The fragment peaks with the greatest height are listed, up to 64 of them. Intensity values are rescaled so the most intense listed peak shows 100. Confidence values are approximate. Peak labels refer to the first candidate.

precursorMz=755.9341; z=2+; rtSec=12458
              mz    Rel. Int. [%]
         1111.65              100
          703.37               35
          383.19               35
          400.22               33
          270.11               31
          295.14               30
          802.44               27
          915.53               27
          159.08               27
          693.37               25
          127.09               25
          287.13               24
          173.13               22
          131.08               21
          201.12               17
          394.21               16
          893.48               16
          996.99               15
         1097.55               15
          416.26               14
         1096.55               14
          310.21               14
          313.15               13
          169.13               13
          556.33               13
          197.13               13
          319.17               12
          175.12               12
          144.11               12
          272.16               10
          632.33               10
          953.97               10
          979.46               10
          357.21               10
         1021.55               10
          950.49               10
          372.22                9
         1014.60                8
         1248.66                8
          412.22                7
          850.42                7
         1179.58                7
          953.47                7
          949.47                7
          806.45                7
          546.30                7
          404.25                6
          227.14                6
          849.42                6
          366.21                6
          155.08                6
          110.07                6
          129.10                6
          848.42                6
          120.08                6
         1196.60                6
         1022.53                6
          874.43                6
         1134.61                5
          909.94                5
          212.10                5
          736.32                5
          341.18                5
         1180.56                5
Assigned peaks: 175.12 -> y1 +R | 416.26 -> y4 +VAA | 632.33 -> y6 +TD | 703.37 -> y7 +A | 802.44 -> y8 +V | 915.53 -> y9 +L | 1014.60 -> y10 +V | 1111.65 -> y11 +P | 556.33 -> y11(2+) | 287.13 -> b2 +[+43.0058]-KD | 400.22 -> b3 +I | 270.11 -> b2-17 | 383.19 -> b3-17 | 144.11 -> a1 | 372.22 -> a3 | 169.13 -> internal-PV-28 | 197.13 -> internal-PV | 272.16 -> internal-VAT | 310.21 -> internal-IPV
Match: [+43.0058]-KDIPVLVATDVAAR - near certain
Calculated mass: 1509.8515 Da
Share of listed intensity explained: 48%
Protein match: ATP-dependent RNA helicase DDX42 (DDX42, Q86XP3)
Taxon: Homo sapiens
Order not shown by the fragments: K1-D2, T9-D10, V11-A13

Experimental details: The sample was taken from Homo sapiens. The digestion used trypsin. Fragmentation used: HCD.